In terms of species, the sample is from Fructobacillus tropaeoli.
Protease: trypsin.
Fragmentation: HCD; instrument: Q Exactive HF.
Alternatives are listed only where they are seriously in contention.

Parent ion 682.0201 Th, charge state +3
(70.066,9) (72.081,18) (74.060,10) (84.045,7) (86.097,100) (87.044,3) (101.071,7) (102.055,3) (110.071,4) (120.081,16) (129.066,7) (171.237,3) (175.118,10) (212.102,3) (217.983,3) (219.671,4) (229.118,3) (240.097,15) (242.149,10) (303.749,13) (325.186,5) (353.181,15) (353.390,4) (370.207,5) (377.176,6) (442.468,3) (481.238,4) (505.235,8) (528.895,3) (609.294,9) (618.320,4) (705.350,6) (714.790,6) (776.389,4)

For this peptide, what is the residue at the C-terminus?
Arginine, R.

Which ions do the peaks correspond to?
y1 +R at 175.118; y3 +SD at 377.176; y4 +Q at 505.235; y5 +I at 618.320; y6 +S at 705.350; y7 +A at 776.389; b2 +[-17.0265]-QQ at 240.097; b3 +L at 353.181; b4 +Q at 481.238; b5 +Q at 609.294; a1 at 84.045; a2 at 212.102; a3 at 325.186; internal QL at 242.149; internal QLQ at 370.207; imm. T at 74.060; imm. L/I at 86.097; imm. Q at 101.071; imm. F at 120.081

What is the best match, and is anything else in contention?
* [-17.0265]-QQLQQFLNATLASIQSDR (high)

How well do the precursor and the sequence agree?
The calculated m/z is 682.0201, so the error is 0.0 ppm.

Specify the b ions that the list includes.
b2, b3, b4 and b5.

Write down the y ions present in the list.
y1, y3, y4, y5, y6 and y7.

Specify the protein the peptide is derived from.
Outer membrane porin OmpC/OmpF/PhoE (OmpC) (R53137_KAKDMLNK_00054, A0ABN9YHZ1), residues 670 to 687; number of other genes with the same peptide: 1.